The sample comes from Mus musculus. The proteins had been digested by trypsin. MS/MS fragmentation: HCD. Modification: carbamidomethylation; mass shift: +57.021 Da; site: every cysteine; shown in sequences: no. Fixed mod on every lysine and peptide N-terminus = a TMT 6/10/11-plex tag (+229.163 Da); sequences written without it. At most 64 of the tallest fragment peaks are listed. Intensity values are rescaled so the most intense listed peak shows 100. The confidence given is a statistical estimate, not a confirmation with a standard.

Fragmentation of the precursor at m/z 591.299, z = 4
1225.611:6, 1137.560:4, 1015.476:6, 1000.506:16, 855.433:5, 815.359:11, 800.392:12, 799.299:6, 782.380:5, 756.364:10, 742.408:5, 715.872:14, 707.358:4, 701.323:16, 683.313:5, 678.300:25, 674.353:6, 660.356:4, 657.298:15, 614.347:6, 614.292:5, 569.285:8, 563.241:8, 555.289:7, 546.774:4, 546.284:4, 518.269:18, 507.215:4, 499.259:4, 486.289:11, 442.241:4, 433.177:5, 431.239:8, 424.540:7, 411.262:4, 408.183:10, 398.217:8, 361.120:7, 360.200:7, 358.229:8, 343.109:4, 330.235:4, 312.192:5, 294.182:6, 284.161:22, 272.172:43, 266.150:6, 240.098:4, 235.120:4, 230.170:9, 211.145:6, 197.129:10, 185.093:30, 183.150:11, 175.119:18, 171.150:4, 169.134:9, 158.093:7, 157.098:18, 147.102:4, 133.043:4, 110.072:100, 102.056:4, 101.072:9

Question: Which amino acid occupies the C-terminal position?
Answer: The residue is arginine (R).

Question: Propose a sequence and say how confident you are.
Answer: QQQQSGNHPITVHCSAGAGR
Match probability: 99%

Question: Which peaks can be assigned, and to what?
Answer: imm. Q = 101.072 | imm. H = 110.072 | imm. C(cam) = 133.043 | y1-NH3 = 158.093 | y1 = 175.119 | internal PI-CO = 183.150 | internal PI = 211.145 | intact tag = 230.170 | internal HP = 235.120 | internal PIT-H2O = 294.182 | internal PIT = 312.192 | a1 = 330.235 | b1 = 358.229 | y4 = 360.200 | y8++ = 408.183 | internal PITV = 411.262 | y5 = 431.239 | b2 = 486.289 | y6 = 518.269 | b8++ = 569.285 | b3 = 614.347 | b10++ = 674.353 | y7 = 678.300 | b11-H2O++ = 715.872 | b4 = 742.408 | y8 = 815.359 | b7 = 1000.506 | y10 = 1015.476 | b8 = 1137.560 | y12 = 1225.611

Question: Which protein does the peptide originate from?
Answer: Receptor-type tyrosine-protein phosphatase alpha (Ptpra, P18052), residues 746 to 765.

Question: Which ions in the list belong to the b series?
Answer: b1, b2, b3, b4, b7, b8 and b10.

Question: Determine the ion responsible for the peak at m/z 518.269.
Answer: m/z 518.269, ion y6, the last 6 residues (SAGAGR), charge 1+.

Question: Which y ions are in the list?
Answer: y1, y4, y5, y6, y7, y8, y10 and y12.